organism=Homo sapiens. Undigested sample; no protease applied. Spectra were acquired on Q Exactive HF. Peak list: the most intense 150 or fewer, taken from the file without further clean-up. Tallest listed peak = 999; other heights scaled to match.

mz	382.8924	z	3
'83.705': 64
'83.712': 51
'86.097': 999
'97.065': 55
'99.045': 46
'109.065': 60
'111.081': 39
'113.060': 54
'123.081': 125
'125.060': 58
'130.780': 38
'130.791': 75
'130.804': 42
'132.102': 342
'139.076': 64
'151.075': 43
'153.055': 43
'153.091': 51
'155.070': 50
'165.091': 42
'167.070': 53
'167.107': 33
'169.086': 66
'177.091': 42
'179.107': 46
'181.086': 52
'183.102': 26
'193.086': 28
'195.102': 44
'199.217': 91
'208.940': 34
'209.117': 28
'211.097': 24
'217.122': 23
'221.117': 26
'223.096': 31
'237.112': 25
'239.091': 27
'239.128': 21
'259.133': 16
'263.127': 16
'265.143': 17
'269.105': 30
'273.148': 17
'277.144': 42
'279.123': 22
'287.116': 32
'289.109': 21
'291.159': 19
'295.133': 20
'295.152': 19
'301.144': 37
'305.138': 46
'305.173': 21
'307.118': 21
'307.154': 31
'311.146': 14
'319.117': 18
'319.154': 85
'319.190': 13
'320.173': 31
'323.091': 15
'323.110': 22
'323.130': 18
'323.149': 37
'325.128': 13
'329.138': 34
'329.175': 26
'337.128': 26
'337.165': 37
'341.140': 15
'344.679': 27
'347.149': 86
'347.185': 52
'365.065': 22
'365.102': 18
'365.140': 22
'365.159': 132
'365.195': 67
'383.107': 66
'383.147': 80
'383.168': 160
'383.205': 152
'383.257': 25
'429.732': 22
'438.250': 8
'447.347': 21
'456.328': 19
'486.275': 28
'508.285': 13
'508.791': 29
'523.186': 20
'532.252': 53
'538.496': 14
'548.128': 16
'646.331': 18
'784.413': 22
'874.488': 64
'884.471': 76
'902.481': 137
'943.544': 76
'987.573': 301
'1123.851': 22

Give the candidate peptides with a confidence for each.
RYPDRITLI
Reliability: 0.99

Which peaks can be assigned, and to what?
L/I immonium 86.097, y1 132.102, b3++ 209.117, b2 320.173, b5++ 344.679, b8++ 508.285, b4 532.252, b6-NH3 784.413, a7 874.488, b7-H2O 884.471, b7 902.481

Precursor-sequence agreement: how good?
Against the calculated m/z of 382.8925, the error is -0.3 ppm.

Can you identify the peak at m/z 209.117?
m/z 209.117: b3++, the first 3 residues (RYP), charge 2+.

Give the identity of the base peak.
m/z 86.097: L/I immonium, the immonium ion of leucine or isoleucine.

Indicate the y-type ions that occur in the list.
y1.